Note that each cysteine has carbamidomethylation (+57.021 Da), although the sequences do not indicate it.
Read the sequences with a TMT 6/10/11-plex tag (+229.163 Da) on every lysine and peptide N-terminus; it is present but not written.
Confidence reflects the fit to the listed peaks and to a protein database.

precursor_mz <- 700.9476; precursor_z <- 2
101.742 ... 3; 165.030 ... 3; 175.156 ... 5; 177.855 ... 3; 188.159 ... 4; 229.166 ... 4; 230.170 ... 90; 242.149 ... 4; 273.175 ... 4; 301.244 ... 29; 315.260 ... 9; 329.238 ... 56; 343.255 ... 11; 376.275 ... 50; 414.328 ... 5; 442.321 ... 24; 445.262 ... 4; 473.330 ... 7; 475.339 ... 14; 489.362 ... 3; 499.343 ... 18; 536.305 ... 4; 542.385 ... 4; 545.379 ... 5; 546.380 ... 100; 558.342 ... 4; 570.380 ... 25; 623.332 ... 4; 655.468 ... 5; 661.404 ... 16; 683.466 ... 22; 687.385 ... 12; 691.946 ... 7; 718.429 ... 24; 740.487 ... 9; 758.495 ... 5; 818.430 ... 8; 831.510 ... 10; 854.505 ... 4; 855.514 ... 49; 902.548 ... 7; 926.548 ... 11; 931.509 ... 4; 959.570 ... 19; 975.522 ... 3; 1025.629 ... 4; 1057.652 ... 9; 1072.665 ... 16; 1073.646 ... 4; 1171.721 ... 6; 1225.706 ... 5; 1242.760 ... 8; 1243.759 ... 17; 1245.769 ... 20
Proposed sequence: VLGALGN(deam)AVK (prob. 0.99)
Error: +0.1 ppm; Cleavages seen: 9 of 9; Protein: Hemoglobin subunit alpha-D (HBAD, P02001); Measured neutral mass: 1399.881 Da; Order not shown by the fragments: none
Labelled peaks: 230.17: intact tag, 242.15: int(LGA), 301.24: a1, 329.24: b1, 376.28: y1, 414.33: a2, 442.32: b2, 475.34: y2, 499.34: b3, 542.39: a4, 546.38: y3, 570.38: b4, 655.47: a5, 661.40: y4, 683.47: b5, 691.95: precursor-H2O 2+, 718.43: y5, 740.49: b6, 831.51: y6, 855.51: b7, 902.55: y7, 926.55: b8, 959.57: y8

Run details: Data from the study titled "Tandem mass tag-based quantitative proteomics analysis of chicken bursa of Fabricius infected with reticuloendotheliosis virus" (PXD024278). The sample is from Gallus gallus. The sample: strain: specific-pathogen-free chicken; material: bursa of Fabricius; fraction: 8. The digestion used trypsin. Instrument = Q Exactive Plus; fragmentation = HCD.